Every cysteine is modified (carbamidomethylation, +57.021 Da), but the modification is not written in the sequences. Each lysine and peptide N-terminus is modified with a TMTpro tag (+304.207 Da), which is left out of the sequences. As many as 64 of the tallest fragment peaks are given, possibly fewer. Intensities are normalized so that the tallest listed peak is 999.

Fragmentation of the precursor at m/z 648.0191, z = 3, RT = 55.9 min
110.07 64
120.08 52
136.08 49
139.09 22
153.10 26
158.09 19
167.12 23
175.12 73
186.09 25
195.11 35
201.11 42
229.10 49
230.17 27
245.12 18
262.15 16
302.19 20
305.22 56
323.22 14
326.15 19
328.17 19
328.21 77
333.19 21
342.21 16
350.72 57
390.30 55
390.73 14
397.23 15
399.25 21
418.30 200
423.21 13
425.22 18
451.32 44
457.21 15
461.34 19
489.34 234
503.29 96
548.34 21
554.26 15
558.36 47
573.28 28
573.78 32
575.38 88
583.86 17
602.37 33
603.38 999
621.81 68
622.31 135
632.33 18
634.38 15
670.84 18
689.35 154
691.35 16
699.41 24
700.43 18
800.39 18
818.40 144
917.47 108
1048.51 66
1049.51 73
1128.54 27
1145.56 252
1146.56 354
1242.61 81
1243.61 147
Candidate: LANPPPMVEGEGLASR [firm]
Modified residues: only the fixed ones
Formula: C78[13C]7H141N21[15N]2O26S
Error: +2.1 ppm
Matched intensity: 78%
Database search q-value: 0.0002
Species: Homo sapiens
Stretches of unproven order: G12-L13
Matched peaks:
603.38 b(3)
1146.56 y(11) iso1
1145.56 y(11)
489.34 b(2)
418.30 b(1)
689.35 y(7)
818.40 y(8)
917.47 y(9)
503.29 y(5)
575.38 a(3)
1242.61 y(12)
1049.51 y(10) iso1
175.12 y(1)
621.81 y(12)++
1048.51 y(10)
305.22 tag ion
390.30 a(1)
229.10 PM internal
201.11 PM-CO internal
195.11 PP internal
573.78 y(11)++ iso1
573.28 y(11)++
186.09 AN internal
167.12 PP-CO internal
333.19 y(3)
326.15 PPM internal
461.34 a(2)
158.09 y(1)-NH3
328.17 PMV internal
800.39 y(8)-H2O
425.22 PPMV internal
700.43 b(4)
245.12 y(2)-NH3
632.33 y(6)
262.15 y(2)
554.26 PPMVE internal
457.21 PMVE internal
423.21 PPPM internal

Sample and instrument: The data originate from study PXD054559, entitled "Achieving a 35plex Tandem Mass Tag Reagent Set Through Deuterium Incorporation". This sample is of Homo sapiens origin. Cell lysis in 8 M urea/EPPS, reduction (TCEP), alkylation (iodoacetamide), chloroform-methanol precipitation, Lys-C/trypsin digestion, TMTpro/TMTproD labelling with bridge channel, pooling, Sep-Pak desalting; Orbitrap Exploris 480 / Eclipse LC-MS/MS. Conditions of this sample: material: cells. The digest was prepared with trypsin. Fragmentation type: HCD.